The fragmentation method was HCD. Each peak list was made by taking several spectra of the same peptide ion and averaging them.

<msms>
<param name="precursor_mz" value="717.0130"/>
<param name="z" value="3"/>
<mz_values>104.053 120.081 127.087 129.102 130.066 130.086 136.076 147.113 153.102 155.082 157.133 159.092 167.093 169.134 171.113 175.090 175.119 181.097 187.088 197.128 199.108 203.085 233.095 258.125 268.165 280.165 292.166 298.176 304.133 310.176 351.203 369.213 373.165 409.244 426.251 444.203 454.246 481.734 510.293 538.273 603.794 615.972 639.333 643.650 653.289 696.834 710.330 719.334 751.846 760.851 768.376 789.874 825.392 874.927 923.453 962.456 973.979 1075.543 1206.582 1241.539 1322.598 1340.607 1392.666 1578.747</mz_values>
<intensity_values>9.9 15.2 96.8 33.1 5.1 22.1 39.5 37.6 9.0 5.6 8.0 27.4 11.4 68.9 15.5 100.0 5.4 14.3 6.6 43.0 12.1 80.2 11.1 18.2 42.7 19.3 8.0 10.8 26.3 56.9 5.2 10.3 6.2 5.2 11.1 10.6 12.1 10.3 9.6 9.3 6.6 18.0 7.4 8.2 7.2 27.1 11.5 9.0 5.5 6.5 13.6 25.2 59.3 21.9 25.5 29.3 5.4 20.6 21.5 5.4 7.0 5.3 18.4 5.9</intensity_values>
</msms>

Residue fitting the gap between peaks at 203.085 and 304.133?
A residue mass of 101.048, that of threonine (T), matches the observed gap of 101.048.

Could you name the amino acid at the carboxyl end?
Glycine, i.e. G.

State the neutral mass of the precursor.
2148.017 Da, from (m/z − 1.00728) × 3.

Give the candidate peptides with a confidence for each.
AMTPVAWWMLHEETVYKG
Probability: 99%
Other candidates: n/a

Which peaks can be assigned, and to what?
immonium M 104.05, immonium Y 136.08, immonium W 159.09, int PV-28 169.13, int VA 171.11, a2 175.09, int TP-18 181.10, int PV 197.13, int TP 199.11, b2 203.09, int MT 233.10, int AW 258.13, int PVA 268.17, int TPV-18 280.17, int YK 292.17, int TPV 298.18, b3 304.13, int TPVA 369.21, int WW 373.17, int AWW 444.20, int PVAW 454.25, y8(2+) 481.73, y9(2+) 538.27, y10(2+) 603.79, y15(3+) 615.97, y11(2+) 696.83, y12(2+) 789.87, y7 825.39, y14(2+) 874.93, y15(2+) 923.45, y8 962.46, y16(2+) 973.98, y9 1075.54, y10 1206.58, y11 1392.67, y12 1578.75